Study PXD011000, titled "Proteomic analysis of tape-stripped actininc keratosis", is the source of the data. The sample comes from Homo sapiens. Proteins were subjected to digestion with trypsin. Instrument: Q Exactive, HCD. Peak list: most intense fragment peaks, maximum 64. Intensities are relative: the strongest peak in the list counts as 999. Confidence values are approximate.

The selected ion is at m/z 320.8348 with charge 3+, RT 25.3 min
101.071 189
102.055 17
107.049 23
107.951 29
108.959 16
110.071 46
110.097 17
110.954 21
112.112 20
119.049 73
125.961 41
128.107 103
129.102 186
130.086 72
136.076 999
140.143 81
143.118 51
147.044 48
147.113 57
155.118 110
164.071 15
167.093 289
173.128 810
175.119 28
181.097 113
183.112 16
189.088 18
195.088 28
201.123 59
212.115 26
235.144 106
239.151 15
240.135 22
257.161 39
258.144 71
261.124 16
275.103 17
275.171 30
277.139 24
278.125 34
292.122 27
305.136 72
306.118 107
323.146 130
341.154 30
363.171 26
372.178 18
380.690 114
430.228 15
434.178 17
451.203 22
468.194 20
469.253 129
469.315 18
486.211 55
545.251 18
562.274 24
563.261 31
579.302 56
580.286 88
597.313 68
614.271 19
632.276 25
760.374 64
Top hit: TVYQH(+57.02)QK (strong)
Error: +0.1 ppm | Explained intensity: 65% | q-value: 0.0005 | Source protein: Alpha-S2-casein (CSN1S2, P02663) | Location: 197-203 | Species: Bos taurus | Measured neutral mass: 959.483 Da
Annotation:
147.113  y1
275.171  y2
469.253  y3
597.313  y4
760.374  y5
380.690  y5++
430.228  y6++
201.123  b2
129.102  y1-H2O
130.086  y1-NH3
257.161  y2-H2O
258.144  y2-NH3
579.302  y4-H2O
580.286  y4-NH3
372.178  y5-NH3++
183.112  b2-H2O
173.128  a2
323.146  internal-QH(+57.02)
451.203  internal-QH(+57.02)Q
486.211  internal-YQH(+57.02)
614.271  internal-YQH(+57.02)Q
101.071  imm. Q
110.071  imm. H
136.076  imm. Y